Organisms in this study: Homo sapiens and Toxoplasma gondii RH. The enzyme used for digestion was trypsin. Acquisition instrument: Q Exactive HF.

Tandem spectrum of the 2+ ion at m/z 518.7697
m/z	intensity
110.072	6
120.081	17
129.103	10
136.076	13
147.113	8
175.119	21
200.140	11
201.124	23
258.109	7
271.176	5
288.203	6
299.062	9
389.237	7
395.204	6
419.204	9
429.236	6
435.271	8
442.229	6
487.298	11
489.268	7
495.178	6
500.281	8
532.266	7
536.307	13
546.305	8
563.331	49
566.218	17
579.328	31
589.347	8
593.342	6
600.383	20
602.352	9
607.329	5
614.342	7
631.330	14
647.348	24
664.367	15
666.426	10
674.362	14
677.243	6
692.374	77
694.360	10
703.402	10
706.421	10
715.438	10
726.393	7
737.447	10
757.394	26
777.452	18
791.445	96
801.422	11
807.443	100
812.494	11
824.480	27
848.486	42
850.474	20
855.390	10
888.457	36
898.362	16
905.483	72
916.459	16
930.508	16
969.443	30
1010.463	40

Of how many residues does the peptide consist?
It has 8 residues.

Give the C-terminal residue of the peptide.
That is arginine (R).

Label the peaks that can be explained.
175.119 [y(1)], 288.203 [y(2)], 435.271 [y(3)], 563.331 [y(4)], 692.374 [y(5)], 791.445 [y(6)], 905.483 [y(7)], 271.176 [y(2)-NH3], 546.305 [y(4)-NH3], 674.362 [y(5)-H2O], 888.457 [y(7)-NH3], 120.081 [Imm-F]

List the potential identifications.
MNVEQFLR
Assignment confidence: very strong, 99%
Competing matches: none in contention

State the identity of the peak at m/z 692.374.
m/z 692.374 is labelled y(5), which refers to the last 5 residues (EQFLR), charge 1+.

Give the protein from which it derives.
Sec7 domain-containing protein (BN1205_023560, B6KJR6, Toxoplasma gondii), residues 1417 to 1424.

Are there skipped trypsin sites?
The peptide contains none.